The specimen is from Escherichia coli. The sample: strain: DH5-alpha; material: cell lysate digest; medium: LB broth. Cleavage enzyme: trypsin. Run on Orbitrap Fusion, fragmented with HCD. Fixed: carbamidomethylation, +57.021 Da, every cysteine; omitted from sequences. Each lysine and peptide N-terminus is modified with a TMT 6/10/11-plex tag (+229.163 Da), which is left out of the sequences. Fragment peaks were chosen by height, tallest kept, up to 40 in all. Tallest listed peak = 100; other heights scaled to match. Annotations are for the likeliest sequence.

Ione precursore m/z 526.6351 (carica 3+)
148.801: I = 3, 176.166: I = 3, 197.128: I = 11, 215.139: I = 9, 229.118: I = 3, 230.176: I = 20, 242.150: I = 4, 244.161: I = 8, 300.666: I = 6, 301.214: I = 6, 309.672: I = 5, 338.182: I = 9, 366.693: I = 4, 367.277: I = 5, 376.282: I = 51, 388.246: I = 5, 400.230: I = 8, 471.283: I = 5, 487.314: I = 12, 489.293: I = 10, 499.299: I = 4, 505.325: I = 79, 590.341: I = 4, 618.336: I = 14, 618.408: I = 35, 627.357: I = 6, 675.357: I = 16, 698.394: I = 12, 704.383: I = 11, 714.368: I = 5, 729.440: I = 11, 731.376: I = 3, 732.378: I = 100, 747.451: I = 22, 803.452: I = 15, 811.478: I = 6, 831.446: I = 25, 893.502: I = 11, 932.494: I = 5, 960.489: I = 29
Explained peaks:
y1+ +K 376.282
y2+ +E 505.325
y3+ +I 618.408
y4+ +E 747.451
b1+ +A 301.214
b2+ +S 388.246
b3+ +T 489.293
b4+ +E 618.336
b5+ +G 675.357
b6+ +G 732.378
b7+ +V 831.446
b8+ +E 960.489
y2-H2O+ 487.314
y2-H2O++ 244.161
y4-H2O+ 729.440
b3-H2O+ 471.283
b6-H2O+ 714.368
a4+ 590.341
a6+ 704.383
a7+ 803.452
a8+ 932.494
internal-VE 229.118
Top hit: ASTEGGVEIEK
Posterior probability: 0.99
Not ruled out: n/a
Mass error: +7.6 ppm; Intensity explained: 79%; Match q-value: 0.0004; From protein: Succinate--CoA ligase [ADP-forming] subunit beta (sucC, P0A838); Position in protein: 125-135; Observed mass: 1576.883 Da; Termini: one end was not made by the enzyme